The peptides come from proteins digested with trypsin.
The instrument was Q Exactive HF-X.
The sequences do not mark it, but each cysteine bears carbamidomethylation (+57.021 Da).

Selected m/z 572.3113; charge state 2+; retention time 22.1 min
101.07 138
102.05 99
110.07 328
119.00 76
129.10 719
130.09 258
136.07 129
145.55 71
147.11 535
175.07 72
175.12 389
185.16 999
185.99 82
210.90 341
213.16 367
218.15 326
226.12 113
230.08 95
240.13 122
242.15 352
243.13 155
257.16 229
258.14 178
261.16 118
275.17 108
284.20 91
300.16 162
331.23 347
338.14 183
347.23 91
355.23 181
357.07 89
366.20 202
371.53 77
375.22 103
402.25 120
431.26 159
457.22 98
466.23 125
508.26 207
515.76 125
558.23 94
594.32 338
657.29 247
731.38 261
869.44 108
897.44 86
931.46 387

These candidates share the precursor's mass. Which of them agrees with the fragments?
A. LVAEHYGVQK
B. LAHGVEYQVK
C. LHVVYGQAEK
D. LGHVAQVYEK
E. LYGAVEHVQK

Best fit: A

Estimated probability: 0.99
Peak assignments:
| m/z | ion |
|---|---|
| 147.11 | y1 |
| 275.17 | y2 |
| 431.26 | y4 |
| 594.32 | y5 |
| 731.38 | y6 |
| 366.20 | y6++ |
| 931.46 | y8 |
| 466.23 | y8++ |
| 515.76 | y9++ |
| 213.16 | b2 |
| 284.20 | b3 |
| 869.44 | b8 |
| 129.10 | y1-H2O |
| 130.09 | y1-NH3 |
| 257.16 | y2-H2O |
| 258.14 | y2-NH3 |
| 457.22 | y8-H2O++ |
| 185.16 | a2 |
| 300.16 | int. VAE |
| 338.14 | int. AEH |
| 101.07 | imm(Q) |
| 102.05 | imm(E) |
| 110.07 | imm(H) |
| 136.07 | imm(Y) |